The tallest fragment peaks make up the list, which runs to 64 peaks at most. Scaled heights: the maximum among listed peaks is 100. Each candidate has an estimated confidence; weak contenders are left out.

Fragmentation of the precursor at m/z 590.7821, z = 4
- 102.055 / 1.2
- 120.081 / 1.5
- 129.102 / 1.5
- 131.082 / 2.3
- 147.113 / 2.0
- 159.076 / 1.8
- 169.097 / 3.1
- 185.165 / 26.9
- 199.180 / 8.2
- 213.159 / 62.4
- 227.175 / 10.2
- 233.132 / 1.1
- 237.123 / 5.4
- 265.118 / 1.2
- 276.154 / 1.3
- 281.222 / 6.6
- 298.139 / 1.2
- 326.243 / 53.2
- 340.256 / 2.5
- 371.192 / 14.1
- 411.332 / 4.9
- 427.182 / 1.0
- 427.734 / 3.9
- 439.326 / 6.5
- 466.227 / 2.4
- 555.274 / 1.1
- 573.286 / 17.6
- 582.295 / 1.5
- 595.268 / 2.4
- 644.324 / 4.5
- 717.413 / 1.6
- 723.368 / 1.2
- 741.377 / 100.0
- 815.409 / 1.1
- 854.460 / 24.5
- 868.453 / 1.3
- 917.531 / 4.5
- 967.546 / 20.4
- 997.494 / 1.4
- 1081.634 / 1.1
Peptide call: SAEEIAEIEKAC(cam)DVTADMHIK [about even]
Peaks accounted for:
- 102.055 / 1.2 = immonium E
- 120.081 / 1.5 = n/a
- 129.102 / 1.5 = y1-18
- 131.082 / 2.3 = a2
- 147.113 / 2.0 = y1
- 159.076 / 1.8 = b2
- 169.097 / 3.1 = n/a
- 185.165 / 26.9 = n/a
- 199.180 / 8.2 = n/a
- 213.159 / 62.4 = n/a
- 227.175 / 10.2 = n/a
- 233.132 / 1.1 = n/a
- 237.123 / 5.4 = n/a
- 265.118 / 1.2 = n/a
- 276.154 / 1.3 = n/a
- 281.222 / 6.6 = n/a
- 298.139 / 1.2 = n/a
- 326.243 / 53.2 = n/a
- 340.256 / 2.5 = n/a
- 371.192 / 14.1 = n/a
- 411.332 / 4.9 = n/a
- 427.182 / 1.0 = n/a
- 427.734 / 3.9 = n/a
- 439.326 / 6.5 = n/a
- 466.227 / 2.4 = n/a
- 555.274 / 1.1 = n/a
- 573.286 / 17.6 = n/a
- 582.295 / 1.5 = n/a
- 595.268 / 2.4 = y10^2
- 644.324 / 4.5 = n/a
- 717.413 / 1.6 = n/a
- 723.368 / 1.2 = n/a
- 741.377 / 100.0 = n/a
- 815.409 / 1.1 = y7
- 854.460 / 24.5 = n/a
- 868.453 / 1.3 = n/a
- 917.531 / 4.5 = n/a
- 967.546 / 20.4 = n/a
- 997.494 / 1.4 = n/a
- 1081.634 / 1.1 = n/a
Apparently also in the isolation window: VLILPAPAEEK/2 at m/z 590.35, with b2 213.16, y2 276.15, b3 326.24, b4 439.33, y5 573.29, y6 644.32, y7 741.38, y8 854.46, y9 967.55

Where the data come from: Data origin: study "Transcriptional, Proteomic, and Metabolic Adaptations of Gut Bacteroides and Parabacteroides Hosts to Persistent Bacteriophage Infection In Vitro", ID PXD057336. Proteolysis was carried out with trypsin. Fragmentation: HCD; instrument: Orbitrap Exploris 480.